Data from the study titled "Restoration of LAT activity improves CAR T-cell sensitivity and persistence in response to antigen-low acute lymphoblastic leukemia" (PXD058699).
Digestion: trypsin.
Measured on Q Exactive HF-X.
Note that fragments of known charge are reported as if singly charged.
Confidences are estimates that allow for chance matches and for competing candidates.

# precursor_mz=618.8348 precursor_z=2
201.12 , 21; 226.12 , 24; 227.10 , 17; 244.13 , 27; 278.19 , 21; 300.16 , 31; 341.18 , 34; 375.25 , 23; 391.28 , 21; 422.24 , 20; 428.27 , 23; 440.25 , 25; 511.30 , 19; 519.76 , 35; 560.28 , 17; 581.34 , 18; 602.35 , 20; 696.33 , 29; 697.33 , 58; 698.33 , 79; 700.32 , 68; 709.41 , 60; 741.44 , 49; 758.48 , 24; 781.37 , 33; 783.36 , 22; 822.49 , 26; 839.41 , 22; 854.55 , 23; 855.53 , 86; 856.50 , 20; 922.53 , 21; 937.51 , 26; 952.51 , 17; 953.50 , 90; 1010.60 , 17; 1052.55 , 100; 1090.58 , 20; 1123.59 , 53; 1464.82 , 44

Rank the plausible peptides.
LADDLSTLQEK(+4)
Estimated confidence: 99%
Alternative assignments: -

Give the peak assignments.
ion	m/z
b3	300.16
b7-H2O	698.33
y6	709.41
y7	822.49
y8	937.51
y9	1052.55
y10	1123.59

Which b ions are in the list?
b3.

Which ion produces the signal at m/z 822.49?
The ion y7 gives the peak at m/z 822.49; it corresponds to the last 7 residues (LSTLQEK), charge 1+.

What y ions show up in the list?
y6, y7, y8, y9 and y10.